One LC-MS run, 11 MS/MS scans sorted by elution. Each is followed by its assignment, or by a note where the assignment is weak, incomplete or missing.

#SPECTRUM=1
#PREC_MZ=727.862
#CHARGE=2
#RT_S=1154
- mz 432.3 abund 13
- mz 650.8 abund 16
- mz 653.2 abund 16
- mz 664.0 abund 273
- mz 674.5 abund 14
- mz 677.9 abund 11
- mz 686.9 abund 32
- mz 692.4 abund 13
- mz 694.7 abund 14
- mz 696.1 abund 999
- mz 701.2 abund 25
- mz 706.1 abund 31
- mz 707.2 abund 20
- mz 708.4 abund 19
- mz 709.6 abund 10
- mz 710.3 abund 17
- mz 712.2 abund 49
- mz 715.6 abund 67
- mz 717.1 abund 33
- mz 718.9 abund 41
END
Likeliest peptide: (tmt)-LEQM(ox)M(ox)EASVR
ID confidence: 60%
Fragment ions: 718.9: precursor-18^2+

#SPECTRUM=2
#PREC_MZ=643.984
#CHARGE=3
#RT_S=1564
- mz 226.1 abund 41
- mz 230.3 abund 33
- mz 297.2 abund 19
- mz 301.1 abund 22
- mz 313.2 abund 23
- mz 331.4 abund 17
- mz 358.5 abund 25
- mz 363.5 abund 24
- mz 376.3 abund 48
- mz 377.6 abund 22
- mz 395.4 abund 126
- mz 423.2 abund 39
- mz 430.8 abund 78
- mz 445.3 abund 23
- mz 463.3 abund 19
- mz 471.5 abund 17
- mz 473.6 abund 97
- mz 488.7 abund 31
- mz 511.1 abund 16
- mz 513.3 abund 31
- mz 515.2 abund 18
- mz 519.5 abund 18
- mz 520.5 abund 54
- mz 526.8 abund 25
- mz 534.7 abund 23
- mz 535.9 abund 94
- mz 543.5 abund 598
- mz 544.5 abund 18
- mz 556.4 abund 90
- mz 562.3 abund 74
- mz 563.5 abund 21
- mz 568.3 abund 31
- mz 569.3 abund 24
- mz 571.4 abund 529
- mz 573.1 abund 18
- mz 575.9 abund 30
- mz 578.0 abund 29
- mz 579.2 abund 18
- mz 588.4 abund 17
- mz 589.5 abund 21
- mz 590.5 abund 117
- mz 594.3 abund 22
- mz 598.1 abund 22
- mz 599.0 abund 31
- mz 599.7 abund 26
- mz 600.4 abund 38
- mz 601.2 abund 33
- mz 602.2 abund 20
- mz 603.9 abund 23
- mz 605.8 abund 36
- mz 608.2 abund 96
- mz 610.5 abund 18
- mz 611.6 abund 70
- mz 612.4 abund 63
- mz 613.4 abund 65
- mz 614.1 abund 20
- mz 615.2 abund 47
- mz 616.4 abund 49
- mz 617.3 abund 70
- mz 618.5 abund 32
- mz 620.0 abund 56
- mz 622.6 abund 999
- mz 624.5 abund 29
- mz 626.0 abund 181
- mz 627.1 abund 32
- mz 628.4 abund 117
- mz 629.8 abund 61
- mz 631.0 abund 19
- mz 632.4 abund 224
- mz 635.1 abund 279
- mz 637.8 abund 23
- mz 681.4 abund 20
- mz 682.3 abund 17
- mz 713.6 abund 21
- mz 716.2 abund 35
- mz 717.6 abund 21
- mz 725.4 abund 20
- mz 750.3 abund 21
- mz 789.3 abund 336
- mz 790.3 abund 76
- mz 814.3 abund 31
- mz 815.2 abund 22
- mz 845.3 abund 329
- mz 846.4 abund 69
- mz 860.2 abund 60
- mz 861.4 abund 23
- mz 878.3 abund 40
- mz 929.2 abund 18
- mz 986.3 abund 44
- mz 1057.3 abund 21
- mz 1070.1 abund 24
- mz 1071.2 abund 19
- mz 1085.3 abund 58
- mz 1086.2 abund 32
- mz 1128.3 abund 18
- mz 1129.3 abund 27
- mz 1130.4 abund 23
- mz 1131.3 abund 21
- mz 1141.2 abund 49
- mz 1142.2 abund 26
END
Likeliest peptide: (tmt)-TPQC(cam)EPQAPEM(ox)LQR
ID confidence: 99%
Backbone bonds with an ion: 5 of 13; From protein: Nuclear factor NF-kappa-B p100 subunit (NFKB2, Q00653); Location: 429-442; Organism: Homo sapiens
Fragment ions: 395.4: y6^2+; 430.8: y7^2+; 535.9: b7^2+; 543.5: y9^2+; 556.4: b3; 571.4: b8^2+; 608.2: y10^2+; 716.2: b4; 789.3: y6; 790.3: y6 iso1; 845.3: b5; 846.4: b5 iso1; 860.2: y7; 861.4: y7 iso1

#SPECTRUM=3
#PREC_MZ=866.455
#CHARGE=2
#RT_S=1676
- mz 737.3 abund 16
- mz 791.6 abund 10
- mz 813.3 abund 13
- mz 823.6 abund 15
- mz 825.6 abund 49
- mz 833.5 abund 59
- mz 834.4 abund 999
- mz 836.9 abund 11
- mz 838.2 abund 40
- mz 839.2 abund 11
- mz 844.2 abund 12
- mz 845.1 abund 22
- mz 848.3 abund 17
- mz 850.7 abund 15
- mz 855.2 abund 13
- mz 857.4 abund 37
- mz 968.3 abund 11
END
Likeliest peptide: (tmt)-QQAANLIQEM(ox)GQR
ID confidence: 60%
Fragment ions: 857.4: precursor-18^2+

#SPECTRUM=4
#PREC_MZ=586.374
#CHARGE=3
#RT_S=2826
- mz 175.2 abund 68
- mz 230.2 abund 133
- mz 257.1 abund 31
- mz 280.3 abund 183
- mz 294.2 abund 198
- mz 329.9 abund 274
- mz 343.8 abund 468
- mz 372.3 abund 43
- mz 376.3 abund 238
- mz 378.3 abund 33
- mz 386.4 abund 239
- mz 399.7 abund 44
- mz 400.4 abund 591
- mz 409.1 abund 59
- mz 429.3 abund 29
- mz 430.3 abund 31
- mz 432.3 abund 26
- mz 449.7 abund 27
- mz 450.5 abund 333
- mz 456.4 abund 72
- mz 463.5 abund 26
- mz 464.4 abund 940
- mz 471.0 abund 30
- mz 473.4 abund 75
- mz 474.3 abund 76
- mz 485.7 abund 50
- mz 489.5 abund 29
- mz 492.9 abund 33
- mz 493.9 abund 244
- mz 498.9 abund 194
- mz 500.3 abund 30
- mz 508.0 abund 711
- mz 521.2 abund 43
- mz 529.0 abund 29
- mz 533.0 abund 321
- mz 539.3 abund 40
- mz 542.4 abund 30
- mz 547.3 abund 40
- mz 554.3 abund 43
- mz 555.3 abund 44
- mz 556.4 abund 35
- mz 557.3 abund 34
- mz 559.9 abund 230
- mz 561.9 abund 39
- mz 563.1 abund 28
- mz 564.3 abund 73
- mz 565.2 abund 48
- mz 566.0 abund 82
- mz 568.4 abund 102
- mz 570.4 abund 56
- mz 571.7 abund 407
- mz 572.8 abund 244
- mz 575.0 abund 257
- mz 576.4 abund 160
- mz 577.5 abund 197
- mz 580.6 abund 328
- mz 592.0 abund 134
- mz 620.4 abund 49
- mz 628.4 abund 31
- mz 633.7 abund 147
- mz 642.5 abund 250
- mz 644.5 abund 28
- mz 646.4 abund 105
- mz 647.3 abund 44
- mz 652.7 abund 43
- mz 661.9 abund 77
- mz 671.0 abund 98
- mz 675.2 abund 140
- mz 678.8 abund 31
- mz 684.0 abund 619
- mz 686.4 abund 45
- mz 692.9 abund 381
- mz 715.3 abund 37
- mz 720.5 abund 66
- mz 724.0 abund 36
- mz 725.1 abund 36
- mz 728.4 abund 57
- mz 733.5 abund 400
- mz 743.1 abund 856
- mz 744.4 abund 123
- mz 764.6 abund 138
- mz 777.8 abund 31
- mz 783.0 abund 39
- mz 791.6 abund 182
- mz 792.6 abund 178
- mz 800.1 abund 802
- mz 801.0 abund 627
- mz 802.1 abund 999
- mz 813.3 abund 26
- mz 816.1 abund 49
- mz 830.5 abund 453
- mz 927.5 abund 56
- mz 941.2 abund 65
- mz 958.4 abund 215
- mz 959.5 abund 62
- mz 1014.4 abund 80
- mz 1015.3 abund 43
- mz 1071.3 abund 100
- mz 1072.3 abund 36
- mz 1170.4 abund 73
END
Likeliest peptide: (tmt)-K(tmt)VLQSPATTVVR
ID confidence: 99%
Backbone bonds with an ion: 9 of 11; From protein: Polyribonucleotide nucleotidyltransferase 1, mitochondrial (PNPT1, Q8TCS8); Location: 750-761; Organism: Homo sapiens
Fragment ions: 294.2: b1^2+; 343.8: b2^2+; 372.3: y7^2+; 400.4: b3^2+; 464.4: b4^2+; 474.3: y4; 508.0: b5^2+; 575.0: y5; 580.6: precursor-18^3+; 592.0: b7^2+; 642.5: b8^2+; 646.4: y6; 647.3: y6 iso1; 684.0: b9-18^2+; 686.4: b2; 692.9: b9^2+; 733.5: b10-18^2+; 830.5: y8; 927.5: b4; 958.4: y9; 959.5: y9 iso1; 1014.4: b5; 1015.3: b5 iso1; 1071.3: y10; 1072.3: y10 iso1; 1170.4: y11

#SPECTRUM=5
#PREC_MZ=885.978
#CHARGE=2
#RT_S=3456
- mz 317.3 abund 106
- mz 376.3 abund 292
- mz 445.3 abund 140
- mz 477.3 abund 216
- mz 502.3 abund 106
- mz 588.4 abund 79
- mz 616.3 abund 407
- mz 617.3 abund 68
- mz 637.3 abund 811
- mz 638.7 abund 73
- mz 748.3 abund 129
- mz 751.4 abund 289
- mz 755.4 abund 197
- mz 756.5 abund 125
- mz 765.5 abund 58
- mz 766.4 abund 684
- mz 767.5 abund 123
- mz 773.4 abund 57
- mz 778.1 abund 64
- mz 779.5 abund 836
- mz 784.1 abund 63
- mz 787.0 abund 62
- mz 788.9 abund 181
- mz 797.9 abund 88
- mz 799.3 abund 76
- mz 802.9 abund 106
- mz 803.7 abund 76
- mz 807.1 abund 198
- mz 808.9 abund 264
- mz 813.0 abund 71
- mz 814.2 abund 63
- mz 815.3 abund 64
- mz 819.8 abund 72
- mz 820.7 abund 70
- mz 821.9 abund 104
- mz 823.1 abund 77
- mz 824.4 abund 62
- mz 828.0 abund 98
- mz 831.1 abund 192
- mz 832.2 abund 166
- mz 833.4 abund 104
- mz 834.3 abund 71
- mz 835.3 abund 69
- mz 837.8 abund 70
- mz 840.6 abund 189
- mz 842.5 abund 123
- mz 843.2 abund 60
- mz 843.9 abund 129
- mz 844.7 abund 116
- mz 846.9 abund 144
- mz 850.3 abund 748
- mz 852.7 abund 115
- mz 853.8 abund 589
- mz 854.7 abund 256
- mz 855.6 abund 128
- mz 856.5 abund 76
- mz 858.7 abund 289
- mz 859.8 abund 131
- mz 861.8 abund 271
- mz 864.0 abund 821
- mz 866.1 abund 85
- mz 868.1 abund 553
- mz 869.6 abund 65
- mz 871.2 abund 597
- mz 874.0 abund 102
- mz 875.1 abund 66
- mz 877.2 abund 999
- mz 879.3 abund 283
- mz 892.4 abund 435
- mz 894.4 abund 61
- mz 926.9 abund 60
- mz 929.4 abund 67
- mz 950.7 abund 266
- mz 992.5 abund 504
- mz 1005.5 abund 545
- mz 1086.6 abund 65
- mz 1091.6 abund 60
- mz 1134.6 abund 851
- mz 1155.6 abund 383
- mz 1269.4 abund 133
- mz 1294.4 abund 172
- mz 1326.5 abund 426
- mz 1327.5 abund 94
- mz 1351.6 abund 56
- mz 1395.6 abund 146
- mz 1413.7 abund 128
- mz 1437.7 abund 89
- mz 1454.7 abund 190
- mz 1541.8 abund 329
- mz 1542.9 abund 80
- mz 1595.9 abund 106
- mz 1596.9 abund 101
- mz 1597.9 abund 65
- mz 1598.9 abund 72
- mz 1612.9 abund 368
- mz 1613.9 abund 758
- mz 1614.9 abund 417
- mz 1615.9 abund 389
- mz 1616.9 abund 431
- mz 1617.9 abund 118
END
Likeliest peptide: (tmt)-SQGNYLLEC(cam)TK(tmt)
ID confidence: 99%
Backbone bonds with an ion: 10 of 10; From protein: Nesprin-2 (SYNE2, Q8WXH0); Location: 2204-2214; Organism: Homo sapiens
Fragment ions: 317.3: b1; 376.3: y1; 445.3: b2; 477.3: y2; 502.3: b3; 588.4: a4; 616.3: b4; 617.3: b4 iso1; 637.3: y3; 748.3: y4-18; 751.4: a5; 766.4: y4; 767.5: y4 iso1; 779.5: b5; 877.2: precursor-18^2+; 879.3: y5; 892.4: b6; 992.5: y6; 1005.5: b7; 1134.6: b8; 1155.6: y7; 1326.5: y9; 1327.5: y9 iso1; 1395.6: b10; 1437.7: y10-17; 1454.7: y10

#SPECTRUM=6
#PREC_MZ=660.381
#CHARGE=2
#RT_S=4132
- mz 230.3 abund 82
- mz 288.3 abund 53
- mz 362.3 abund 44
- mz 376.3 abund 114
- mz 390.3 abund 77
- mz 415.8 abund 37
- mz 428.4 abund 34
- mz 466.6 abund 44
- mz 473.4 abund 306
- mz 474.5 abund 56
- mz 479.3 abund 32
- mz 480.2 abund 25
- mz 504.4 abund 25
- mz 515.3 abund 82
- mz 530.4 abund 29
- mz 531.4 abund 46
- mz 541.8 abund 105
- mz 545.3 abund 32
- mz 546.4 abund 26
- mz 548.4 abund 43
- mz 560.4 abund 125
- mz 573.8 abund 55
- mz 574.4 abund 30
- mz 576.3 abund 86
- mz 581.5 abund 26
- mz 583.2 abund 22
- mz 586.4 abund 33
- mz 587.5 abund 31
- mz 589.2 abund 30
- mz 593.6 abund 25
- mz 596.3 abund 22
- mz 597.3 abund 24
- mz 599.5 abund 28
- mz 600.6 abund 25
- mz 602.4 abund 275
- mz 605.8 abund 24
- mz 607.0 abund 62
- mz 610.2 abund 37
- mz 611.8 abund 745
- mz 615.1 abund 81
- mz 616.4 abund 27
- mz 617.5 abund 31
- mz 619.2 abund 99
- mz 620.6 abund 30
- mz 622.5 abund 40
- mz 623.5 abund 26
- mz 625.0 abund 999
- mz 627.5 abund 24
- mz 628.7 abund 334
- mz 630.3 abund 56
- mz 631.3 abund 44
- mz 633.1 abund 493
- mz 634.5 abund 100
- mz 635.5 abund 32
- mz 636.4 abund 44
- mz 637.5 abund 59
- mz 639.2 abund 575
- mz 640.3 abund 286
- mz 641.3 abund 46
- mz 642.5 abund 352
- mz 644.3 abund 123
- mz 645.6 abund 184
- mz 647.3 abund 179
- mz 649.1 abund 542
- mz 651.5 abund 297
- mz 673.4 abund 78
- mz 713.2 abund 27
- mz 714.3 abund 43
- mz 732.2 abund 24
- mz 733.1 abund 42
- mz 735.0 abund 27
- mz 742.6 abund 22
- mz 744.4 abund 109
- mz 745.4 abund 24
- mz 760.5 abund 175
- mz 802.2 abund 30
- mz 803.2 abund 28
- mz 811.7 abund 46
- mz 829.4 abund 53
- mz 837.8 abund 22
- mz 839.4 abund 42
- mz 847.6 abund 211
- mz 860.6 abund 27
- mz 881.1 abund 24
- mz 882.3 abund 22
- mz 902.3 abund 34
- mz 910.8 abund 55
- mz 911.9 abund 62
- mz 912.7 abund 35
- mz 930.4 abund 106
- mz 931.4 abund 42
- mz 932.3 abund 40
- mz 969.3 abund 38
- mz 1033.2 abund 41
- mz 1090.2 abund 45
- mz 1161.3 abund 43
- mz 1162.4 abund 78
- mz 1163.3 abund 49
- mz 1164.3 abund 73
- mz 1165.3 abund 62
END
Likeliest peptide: (tmt)-C(cam)WALSPK(tmt)
ID confidence: 98%
Backbone bonds with an ion: 6 of 6; From protein: Inactive tyrosine-protein kinase 7 (PTK7, Q13308); Location: 1043-1049; Organism: Homo sapiens
Fragment ions: 362.3: a1; 376.3: y1; 390.3: b1; 473.4: y2; 474.5: y2 iso1; 548.4: a2; 560.4: y3; 576.3: b2; 619.2: a3; 647.3: b3; 651.5: precursor-18^2+; 673.4: y4; 744.4: y5; 745.4: y5 iso1; 760.5: b4; 829.4: b5-18; 847.6: b5; 930.4: y6; 931.4: y6 iso1

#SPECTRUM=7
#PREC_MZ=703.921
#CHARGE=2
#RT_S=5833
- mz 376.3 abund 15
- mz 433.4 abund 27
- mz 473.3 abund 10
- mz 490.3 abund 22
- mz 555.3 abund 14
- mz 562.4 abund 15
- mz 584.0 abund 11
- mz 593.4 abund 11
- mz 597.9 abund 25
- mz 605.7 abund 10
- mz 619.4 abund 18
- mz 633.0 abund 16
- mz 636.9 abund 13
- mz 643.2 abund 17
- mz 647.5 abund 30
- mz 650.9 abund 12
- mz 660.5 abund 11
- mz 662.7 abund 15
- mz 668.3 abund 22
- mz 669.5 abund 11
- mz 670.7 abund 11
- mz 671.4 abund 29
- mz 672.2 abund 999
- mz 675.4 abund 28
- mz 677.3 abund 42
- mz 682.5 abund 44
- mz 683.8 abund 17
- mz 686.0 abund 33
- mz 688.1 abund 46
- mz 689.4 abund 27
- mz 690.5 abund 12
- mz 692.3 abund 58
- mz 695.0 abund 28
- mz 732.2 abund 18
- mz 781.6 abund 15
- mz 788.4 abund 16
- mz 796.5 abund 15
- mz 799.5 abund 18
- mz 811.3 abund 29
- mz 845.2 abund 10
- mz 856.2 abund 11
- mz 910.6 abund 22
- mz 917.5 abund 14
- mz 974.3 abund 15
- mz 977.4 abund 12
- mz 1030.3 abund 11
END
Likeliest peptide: (tmt)-M(ox)LEILEGK(tmt)
ID confidence: 90%
Backbone bonds with an ion: 3 of 7; From protein: Eukaryotic translation initiation factor 4 gamma 2 (EIF4G2, P78344); Location: 715-722; Organism: Homo sapiens
Fragment ions: 433.4: y2; 490.3: b2; 675.4: y4; 695.0: precursor-18^2+

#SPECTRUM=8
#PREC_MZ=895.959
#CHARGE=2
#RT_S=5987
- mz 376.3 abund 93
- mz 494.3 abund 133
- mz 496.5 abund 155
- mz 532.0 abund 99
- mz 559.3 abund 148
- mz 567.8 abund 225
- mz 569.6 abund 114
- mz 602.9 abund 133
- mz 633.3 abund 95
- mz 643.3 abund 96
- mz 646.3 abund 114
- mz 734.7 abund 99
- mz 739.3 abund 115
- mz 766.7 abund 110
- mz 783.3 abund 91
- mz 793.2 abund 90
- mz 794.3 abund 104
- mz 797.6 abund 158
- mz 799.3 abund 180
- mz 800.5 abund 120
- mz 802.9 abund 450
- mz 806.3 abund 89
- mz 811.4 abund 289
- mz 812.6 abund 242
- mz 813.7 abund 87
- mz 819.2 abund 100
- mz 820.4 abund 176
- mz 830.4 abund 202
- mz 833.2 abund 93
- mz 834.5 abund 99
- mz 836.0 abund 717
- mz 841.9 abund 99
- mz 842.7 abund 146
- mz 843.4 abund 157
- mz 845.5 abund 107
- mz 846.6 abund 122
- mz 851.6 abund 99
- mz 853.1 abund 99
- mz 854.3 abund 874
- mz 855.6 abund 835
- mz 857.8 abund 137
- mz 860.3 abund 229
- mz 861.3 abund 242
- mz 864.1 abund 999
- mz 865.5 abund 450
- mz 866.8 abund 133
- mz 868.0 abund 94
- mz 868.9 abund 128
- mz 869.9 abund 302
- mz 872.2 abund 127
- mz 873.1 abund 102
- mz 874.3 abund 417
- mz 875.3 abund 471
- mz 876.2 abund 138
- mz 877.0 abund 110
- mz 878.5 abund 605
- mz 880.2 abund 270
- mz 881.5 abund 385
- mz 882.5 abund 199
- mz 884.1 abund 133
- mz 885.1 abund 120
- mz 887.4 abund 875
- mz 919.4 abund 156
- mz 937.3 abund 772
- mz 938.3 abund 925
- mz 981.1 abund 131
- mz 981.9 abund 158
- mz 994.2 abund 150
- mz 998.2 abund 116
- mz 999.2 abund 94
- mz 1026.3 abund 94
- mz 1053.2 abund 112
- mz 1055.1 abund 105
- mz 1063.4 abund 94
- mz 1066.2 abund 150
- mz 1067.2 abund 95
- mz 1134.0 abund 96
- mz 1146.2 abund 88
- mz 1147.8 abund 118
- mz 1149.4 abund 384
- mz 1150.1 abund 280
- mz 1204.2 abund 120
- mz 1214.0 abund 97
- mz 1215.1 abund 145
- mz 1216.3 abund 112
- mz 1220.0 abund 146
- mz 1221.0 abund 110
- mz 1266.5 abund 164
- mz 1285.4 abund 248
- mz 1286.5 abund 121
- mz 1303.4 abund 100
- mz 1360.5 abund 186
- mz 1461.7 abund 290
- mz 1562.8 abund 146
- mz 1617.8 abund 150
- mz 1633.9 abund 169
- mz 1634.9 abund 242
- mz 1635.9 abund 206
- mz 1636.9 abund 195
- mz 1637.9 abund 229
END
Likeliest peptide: (tmt)-TTGSYDGSFSLSALR
ID confidence: 99%
Backbone bonds with an ion: 6 of 14; From protein: ATR-interacting protein (ATRIP, Q8WXE1); Location: 362-376; Organism: Homo sapiens
Fragment ions: 559.3: y5; 646.3: y6; 739.3: b5; 793.2: y7; 854.3: b6; 880.2: y8; 937.3: y9; 998.2: b8; 999.2: b8 iso1; 1285.4: y12-17; 1286.5: y12-17 iso1

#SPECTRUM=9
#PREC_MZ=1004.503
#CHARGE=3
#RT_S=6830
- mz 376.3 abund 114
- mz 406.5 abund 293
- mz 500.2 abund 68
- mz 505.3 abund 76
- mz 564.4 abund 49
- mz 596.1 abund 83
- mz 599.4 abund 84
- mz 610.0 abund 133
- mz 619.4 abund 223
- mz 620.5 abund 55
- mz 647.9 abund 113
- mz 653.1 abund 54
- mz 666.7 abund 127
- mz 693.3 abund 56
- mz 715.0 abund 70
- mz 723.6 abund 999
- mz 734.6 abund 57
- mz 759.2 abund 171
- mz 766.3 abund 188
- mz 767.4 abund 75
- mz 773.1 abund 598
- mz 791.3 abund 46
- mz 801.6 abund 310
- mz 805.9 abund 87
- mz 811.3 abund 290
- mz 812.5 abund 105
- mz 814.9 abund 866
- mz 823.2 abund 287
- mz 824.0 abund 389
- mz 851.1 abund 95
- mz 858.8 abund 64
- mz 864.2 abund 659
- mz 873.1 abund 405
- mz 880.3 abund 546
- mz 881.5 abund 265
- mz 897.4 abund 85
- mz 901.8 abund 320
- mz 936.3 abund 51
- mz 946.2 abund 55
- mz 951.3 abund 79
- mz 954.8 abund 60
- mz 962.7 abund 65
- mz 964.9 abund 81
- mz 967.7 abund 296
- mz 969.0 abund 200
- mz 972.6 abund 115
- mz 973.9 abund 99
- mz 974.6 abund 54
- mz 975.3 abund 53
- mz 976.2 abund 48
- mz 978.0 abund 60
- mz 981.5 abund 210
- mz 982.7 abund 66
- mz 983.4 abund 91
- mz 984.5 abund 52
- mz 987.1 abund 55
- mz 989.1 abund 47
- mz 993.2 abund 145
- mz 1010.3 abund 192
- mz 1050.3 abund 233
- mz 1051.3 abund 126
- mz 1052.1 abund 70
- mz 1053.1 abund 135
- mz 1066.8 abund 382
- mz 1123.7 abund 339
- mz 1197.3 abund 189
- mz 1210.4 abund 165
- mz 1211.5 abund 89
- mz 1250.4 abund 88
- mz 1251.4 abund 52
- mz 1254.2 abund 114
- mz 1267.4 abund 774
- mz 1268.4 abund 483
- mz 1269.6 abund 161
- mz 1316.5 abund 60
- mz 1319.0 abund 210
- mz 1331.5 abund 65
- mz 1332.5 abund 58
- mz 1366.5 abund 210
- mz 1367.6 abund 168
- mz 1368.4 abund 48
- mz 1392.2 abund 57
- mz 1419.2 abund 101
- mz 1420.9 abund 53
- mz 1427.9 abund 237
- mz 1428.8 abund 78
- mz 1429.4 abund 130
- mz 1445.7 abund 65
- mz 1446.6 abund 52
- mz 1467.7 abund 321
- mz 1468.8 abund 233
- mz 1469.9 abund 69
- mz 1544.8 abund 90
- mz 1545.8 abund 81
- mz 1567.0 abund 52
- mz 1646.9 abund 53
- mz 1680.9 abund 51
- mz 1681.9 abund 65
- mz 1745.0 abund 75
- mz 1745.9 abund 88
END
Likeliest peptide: (tmt)-NRVPDSC(cam)C(cam)INVTVGC(cam)GINFNEK(tmt)
ID confidence: 99%
Backbone bonds with an ion: 16 of 21; From protein: CD63 antigen (CD63, P08962); Location: 163-184; Organism: Homo sapiens
Fragment ions: 376.3: y1; 406.5: b5^2+; 500.2: b2; 505.3: y2; 610.0: b8^2+; 619.4: y3; 620.5: y3 iso1; 723.6: b10^2+; 766.3: y4; 767.4: y4 iso1; 773.1: b11^2+; 811.3: b5; 812.5: b5 iso1; 823.2: b12^2+; 873.1: b13^2+; 880.3: y5; 897.4: y14^2+; 901.8: b14^2+; 975.3: y6-18; 981.5: b15^2+; 993.2: y6; 1010.3: b16^2+; 1050.3: y7; 1051.3: y7 iso1; 1066.8: b17^2+; 1123.7: b18^2+; 1197.3: b19^2+; 1210.4: y8; 1211.5: y8 iso1; 1254.2: b20^2+; 1267.4: y9; 1268.4: y9 iso1; 1319.0: b21^2+; 1331.5: b9; 1332.5: b9 iso1; 1366.5: y10; 1367.6: y10 iso1; 1445.7: b10; 1446.6: b10 iso1; 1467.7: y11; 1468.8: y11 iso1; 1544.8: b11; 1545.8: b11 iso1; 1680.9: y13; 1681.9: y13 iso1

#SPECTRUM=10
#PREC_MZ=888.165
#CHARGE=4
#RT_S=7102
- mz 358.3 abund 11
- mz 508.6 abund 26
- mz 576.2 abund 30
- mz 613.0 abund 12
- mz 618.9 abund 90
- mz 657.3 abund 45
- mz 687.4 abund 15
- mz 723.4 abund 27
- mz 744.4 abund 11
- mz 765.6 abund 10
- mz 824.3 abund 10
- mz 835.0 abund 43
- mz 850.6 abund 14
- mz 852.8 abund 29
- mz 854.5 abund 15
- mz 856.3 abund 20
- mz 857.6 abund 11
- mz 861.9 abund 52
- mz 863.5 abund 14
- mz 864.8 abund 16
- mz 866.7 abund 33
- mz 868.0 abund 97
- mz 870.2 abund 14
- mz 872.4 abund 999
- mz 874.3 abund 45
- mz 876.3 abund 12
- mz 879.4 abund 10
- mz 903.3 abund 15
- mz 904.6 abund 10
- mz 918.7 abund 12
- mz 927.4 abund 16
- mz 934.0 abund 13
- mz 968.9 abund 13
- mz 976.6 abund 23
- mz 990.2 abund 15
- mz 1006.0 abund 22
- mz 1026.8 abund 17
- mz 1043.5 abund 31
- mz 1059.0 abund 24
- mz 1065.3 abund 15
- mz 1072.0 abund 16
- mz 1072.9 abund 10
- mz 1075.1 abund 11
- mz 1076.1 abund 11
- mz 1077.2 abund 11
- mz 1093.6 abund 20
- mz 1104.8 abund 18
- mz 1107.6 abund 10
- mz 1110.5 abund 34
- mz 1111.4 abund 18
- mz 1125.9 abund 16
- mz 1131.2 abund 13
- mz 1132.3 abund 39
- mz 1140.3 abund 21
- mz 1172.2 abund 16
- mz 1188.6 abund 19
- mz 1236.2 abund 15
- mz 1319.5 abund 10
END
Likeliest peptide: (tmt)-QLSESESSLEM(ox)DDERYFNEMSAQGLRPR
ID confidence: 75%
Other candidates: (tmt)-QLSESESSLEMDDERYFNEM(ox)SAQGLRPR (prob. 10%)
The site of the modification is ambiguous.
From protein: Coiled-coil domain-containing protein 6 (CCDC6, Q16204); Location: 321-348; Organism: Homo sapiens
Fragment ions for the leading candidate: 508.6: y9^2+; 618.9: y15^3+; 657.3: y16^3+; 866.7: y8-18

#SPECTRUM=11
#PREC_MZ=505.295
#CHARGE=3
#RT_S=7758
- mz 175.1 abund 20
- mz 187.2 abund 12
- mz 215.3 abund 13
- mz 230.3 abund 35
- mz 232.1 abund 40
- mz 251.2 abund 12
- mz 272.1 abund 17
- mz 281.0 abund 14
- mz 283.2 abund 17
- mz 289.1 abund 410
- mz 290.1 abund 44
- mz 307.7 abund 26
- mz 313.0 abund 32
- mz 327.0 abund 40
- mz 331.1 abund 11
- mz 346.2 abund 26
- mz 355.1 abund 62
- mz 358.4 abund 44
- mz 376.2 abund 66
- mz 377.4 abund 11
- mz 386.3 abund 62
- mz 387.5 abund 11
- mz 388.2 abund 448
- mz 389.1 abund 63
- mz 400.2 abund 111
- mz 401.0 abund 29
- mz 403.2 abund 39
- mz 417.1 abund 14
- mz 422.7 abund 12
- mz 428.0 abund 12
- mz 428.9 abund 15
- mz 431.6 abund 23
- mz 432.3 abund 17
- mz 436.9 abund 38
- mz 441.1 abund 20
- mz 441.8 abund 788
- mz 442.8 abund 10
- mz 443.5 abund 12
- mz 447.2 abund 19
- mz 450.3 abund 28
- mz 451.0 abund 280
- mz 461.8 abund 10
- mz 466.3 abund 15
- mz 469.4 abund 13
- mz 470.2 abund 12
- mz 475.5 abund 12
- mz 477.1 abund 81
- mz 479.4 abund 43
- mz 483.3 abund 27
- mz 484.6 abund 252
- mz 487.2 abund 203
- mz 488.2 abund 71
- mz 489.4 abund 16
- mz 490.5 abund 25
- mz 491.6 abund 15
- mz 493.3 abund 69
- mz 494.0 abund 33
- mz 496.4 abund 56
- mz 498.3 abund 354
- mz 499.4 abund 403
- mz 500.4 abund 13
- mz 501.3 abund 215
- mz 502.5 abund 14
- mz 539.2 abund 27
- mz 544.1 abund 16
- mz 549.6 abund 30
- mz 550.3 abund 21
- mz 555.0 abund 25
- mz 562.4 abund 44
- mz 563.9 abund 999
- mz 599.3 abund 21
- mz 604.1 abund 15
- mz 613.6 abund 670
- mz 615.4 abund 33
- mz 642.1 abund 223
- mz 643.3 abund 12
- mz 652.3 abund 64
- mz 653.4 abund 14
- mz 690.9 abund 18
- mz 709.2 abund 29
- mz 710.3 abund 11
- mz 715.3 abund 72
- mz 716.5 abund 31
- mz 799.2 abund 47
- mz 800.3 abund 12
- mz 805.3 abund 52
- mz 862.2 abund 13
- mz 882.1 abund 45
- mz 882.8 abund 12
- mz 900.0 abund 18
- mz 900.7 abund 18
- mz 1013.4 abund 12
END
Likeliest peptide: (tmt)-HGDIFTILVGGR
ID confidence: 99%
Backbone bonds with an ion: 9 of 11; From protein: Prostacyclin synthase (PTGIS, Q16647); Location: 61-72; Organism: Homo sapiens
Fragment ions: 175.1: y1; 232.1: y2; 289.1: y3; 307.7: y6^2+; 358.4: y7^2+; 388.2: y4; 389.1: y4 iso1; 400.2: b5^2+; 431.6: y8^2+; 441.8: b6-18^2+; 451.0: b6^2+; 483.3: y5-18; 498.3: b7-18^2+; 499.4: precursor-18^3+; 501.3: y5; 502.5: y5 iso1; 539.2: b3; 563.9: b8^2+; 613.6: b9^2+; 642.1: b10^2+; 652.3: b4; 653.4: b4 iso1; 715.3: y7; 716.5: y7 iso1

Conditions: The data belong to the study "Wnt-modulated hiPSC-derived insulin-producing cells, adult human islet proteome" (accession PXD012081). The sample comes from Homo sapiens. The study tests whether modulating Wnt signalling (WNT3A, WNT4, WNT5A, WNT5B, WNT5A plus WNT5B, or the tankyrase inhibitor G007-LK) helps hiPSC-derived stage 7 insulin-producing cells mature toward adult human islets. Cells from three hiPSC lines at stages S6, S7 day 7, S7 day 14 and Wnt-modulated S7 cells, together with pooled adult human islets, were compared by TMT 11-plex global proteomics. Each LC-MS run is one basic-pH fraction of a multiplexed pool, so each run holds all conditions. Conditions of this sample: run type: fraction series; material: hiPSC-derived pancreatic endocrine cells and adult pancreatic islets (mixed in TMT pool); extract: basic pH reversed-phase peptide fraction. Digest: trypsin. Precursors were fragmented using CID; instrument: Orbitrap Fusion. Expect fragment mass errors of up to 0.5 m/z.